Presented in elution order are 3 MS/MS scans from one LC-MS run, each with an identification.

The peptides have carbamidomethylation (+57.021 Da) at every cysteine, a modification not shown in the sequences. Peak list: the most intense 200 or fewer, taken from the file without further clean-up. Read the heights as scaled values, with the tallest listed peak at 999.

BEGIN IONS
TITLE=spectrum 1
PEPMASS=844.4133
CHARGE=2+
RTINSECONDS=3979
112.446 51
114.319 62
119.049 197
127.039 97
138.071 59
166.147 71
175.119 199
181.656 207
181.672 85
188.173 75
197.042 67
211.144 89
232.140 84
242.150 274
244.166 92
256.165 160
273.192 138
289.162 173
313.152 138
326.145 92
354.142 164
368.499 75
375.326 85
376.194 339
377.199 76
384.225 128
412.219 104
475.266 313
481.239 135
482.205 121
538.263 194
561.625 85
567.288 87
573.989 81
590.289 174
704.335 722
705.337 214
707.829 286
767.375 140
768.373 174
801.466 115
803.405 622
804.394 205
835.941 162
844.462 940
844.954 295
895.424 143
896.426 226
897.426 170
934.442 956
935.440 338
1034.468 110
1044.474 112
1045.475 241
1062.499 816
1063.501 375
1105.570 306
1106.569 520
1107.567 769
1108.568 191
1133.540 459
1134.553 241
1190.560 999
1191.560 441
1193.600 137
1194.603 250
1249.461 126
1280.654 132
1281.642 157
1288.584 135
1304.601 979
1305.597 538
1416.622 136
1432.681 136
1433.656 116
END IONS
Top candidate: AALQNGAQMVNDVSGGR, 0.99
Error: +0.8 ppm
Fragment ions:
y(1): 175.119
y(2): 232.140
internal LQ: 242.150
b(3): 256.165
y(3): 289.162
y(4): 376.194
y(4) isotope: 377.199
b(4): 384.225
y(5): 475.266
b(5)-NH3: 481.239
b(6)-NH3: 538.263
y(6): 590.289
y(7): 704.335
y(7) isotope: 705.337
y(14)-H2O²⁺: 707.829
y(8): 803.405
y(9): 934.442
y(9) isotope: 935.440
y(10)-NH3: 1045.475
y(10): 1062.499
y(10) isotope: 1063.501
y(11): 1133.540
y(11) isotope: 1134.553
y(12): 1190.560
y(12) isotope: 1191.560
y(13): 1304.601
y(13) isotope: 1305.597

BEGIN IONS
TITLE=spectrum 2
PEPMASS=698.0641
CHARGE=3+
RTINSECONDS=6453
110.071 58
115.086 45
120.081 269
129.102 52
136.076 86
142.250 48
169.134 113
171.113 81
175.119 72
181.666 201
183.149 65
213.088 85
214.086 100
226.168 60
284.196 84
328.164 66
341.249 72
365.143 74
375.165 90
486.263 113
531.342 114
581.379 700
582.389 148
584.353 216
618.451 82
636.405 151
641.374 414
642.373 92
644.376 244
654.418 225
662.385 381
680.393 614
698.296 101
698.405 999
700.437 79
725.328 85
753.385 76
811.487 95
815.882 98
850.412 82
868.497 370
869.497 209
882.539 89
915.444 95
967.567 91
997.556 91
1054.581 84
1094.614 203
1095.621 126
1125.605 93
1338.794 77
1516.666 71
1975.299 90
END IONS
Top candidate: IGLLLDETAQAVGGLGPALQR, 0.90
Error: +0.8 ppm
Fragment ions:
b(2): 171.113
y(1): 175.119
b(3): 284.196
y(5): 584.353
y(6): 641.374
y(6) isotope: 642.373
y(8): 811.487
y(9): 868.497
y(9) isotope: 869.497
y(10): 967.567
b(10): 1054.581
b(11): 1125.605

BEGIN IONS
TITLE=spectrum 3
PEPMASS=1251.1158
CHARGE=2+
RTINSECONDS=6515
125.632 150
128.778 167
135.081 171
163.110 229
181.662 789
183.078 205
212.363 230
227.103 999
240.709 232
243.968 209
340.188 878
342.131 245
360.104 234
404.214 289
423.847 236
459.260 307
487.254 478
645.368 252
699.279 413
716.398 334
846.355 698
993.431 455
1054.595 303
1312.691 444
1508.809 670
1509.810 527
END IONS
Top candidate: DEDPELFFPVGNSGPALAQIADAK, 0.90
Error: +1.9 ppm
Fragment ions:
internal PE: 227.103
internal PEL: 340.188
internal EDP: 342.131
b(3): 360.104
y(4): 404.214
internal PELF: 487.254
y(6): 645.368
b(6): 699.279
y(7): 716.398
b(7): 846.355
b(8): 993.431
y(11): 1054.595
y(14): 1312.691
y(16): 1508.809
y(16) isotope: 1509.810

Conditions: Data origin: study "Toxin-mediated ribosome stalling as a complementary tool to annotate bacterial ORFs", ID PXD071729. The origin of the sample is Mycobacterium tuberculosis H37Rv. Protease for the digest: trypsin. Spectrometer: Orbitrap Eclipse.